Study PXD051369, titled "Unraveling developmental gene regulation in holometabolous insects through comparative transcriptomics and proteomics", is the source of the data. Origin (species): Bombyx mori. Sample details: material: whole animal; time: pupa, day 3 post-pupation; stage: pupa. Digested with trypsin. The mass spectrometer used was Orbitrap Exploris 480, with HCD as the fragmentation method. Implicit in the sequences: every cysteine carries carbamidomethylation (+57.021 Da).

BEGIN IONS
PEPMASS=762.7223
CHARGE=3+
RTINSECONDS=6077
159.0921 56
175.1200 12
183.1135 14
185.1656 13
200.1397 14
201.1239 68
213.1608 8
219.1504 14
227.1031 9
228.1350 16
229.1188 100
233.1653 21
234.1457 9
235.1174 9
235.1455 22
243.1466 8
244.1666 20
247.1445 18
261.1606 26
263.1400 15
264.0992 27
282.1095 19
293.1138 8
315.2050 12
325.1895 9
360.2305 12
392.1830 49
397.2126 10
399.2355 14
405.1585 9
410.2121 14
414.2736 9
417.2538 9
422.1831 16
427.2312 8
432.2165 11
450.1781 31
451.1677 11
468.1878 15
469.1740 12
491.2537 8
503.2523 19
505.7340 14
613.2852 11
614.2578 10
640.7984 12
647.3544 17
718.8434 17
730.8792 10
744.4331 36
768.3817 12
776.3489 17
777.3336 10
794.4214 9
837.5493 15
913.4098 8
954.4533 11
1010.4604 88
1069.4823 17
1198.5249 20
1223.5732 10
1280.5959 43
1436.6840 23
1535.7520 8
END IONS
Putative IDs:
* VEYVFLVGVGGGVPHYTDYSK (secure)
Calculated mass: 2285.1368 Da
Mass error: +3.6 ppm
Backbone bonds with an ion: 13 of 20
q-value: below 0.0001
Measured neutral mass: 2285.145 Da
Residues whose order the peaks leave open: V1-E2, F5-L6, G8-V9, G11-V13, T17-D18, S20-K21
Peak annotations: 234.1457: y2 | 397.2126: y3 | 613.2852: y5 | 776.3489: y6 | 913.4098: y7 | 1010.4604: y8 | 505.7340: y8^2+ | 1223.5732: y11 | 1280.5959: y12 | 640.7984: y12^2+ | 1436.6840: y14 | 718.8434: y14^2+ | 1535.7520: y15 | 768.3817: y15^2+ | 229.1188: b2 | 392.1830: b3 | 491.2537: b4 | 201.1239: a2 | 185.1656: int. LV-CO | 213.1608: int. LV | 219.1504: int. VF-CO | 233.1653: int. FL-CO | 235.1174: int. PH | 235.1455: int. YV-CO | 247.1445: int. VF | 261.1606: int. FL | 263.1400: int. YV | 293.1138: int. EY | 360.2305: int. VFL | 410.2121: int. YVF | 417.2538: int. FLVG | 614.2578: int. PHYTD